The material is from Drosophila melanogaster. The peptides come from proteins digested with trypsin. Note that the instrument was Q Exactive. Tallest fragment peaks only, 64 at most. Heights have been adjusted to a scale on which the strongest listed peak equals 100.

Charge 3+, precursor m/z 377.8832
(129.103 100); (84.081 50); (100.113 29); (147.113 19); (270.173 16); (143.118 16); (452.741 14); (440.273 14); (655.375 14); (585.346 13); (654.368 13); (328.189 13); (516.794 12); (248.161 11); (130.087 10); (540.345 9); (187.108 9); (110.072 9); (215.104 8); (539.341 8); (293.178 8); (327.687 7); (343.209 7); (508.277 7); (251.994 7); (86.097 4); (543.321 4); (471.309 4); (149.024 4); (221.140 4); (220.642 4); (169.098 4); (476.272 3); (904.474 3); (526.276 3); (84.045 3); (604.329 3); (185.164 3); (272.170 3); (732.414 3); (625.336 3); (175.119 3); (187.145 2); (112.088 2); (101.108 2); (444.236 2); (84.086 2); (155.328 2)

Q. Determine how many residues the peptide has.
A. 10 residues in total.

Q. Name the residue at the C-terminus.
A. The residue is lysine (K).

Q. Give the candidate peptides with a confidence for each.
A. VKGDKQEVTK
Match confidence: 99%

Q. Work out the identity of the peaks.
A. 147.113 [y1], 248.161 [y2], 476.272 [y4], 604.329 [y5], 904.474 [y8], 452.741 [y8 2+], 516.794 [y9 2+], 129.103 [y1-H2O], 130.087 [y1-NH3], 508.277 [y9-NH3 2+], 84.045 [imm. E-H2O], 84.081 [imm. K-NH3], 101.108 [imm. K]

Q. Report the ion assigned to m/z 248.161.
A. m/z 248.161: y2, the last 2 residues (TK), charge 1+.

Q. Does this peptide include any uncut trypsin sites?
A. Missed cleavage count: 2; located after K2 and K5.

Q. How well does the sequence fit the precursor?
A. Calculated m/z: 377.8838; error: -1.6 ppm.